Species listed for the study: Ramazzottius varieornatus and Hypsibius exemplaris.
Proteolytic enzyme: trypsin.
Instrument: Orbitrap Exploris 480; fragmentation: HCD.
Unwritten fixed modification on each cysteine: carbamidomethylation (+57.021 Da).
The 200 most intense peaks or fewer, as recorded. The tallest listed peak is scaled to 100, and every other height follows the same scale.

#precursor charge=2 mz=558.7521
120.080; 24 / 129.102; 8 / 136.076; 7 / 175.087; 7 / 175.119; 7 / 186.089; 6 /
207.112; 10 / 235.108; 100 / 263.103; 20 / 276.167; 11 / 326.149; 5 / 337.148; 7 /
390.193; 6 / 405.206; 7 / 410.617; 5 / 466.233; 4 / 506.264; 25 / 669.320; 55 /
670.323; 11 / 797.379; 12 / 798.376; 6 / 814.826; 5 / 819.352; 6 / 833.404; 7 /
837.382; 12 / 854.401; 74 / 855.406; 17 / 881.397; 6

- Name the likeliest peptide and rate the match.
  DFGQYTETR - 99%

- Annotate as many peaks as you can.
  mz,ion
175.119,y1 +R
276.167,y2 +T
405.206,y3 +E
669.320,y5 +YT
797.379,y6 +Q
854.401,y7 +G
263.103,b2 +DF
837.382,y7-NH3
235.108,a2
186.089,int(GQ)
120.080,immonium F
136.076,immonium Y
670.323,y5 iso1
798.376,y6 iso1
855.406,y7 iso1

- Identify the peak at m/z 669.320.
  m/z: 669.320 | Ion: y5 | Description: the last 5 residues (YTETR), charge 1+

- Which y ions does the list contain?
  y1, y2, y3, y5, y6 and y7.

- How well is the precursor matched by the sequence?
  Referenced to the computed m/z of 558.7515, the error is +1.2 ppm.